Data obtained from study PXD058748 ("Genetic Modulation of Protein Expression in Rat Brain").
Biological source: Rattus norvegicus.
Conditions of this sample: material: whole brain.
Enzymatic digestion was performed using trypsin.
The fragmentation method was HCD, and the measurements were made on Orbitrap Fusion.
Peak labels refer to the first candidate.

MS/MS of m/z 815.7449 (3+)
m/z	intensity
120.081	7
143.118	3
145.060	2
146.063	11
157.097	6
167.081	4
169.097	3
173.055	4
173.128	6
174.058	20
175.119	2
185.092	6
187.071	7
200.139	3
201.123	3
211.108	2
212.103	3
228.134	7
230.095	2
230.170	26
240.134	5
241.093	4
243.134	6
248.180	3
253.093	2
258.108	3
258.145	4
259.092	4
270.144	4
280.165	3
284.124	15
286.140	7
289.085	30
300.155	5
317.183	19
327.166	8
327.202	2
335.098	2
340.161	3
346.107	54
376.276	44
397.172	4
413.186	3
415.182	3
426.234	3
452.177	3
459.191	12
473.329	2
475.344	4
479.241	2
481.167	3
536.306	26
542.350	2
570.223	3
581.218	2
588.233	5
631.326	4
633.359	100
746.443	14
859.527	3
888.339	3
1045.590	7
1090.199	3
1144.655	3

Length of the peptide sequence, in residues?
Number of residues: 20.

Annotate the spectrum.
y1 +K(tmt) 376.28, y2 +C(cam) 536.31, y3 +P 633.36, y3^2+ 317.18, y4 +L 746.44, y5 +L 859.53, y7 +GE 1045.59, y8 +V 1144.66, b1 +(ac)-M 174.06, b2 +D 289.09, b3 +G 346.11, b4 +L 459.19, b5 +E 588.23, b8 +ENG 888.34, b5-H2O 570.22, a1 146.06, int(GS) 145.06, int(VG) 157.10, int(DG) 173.06, int(GE) 187.07, int(VQ-CO) 200.14, int(VQ) 228.13, int(LE) 243.13, int(EE) 259.09, int(DGL) 286.14, int(GLE) 300.16, int(VVQ) 327.20, int(DGLE) 415.18, intact tag 230.17

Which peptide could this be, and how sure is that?
(ac)-MDGLEENGSVVQVGELLPC(cam)K(tmt) (confidence 99%)

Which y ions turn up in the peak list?
y1, y2, y3, y4, y5, y7 and y8.

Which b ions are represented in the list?
b1, b2, b3, b4, b5 and b8.

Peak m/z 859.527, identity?
m/z 859.527 is identified as y5, representing the last 5 residues (LLPCK), charge 1+.

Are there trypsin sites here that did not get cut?
No, none.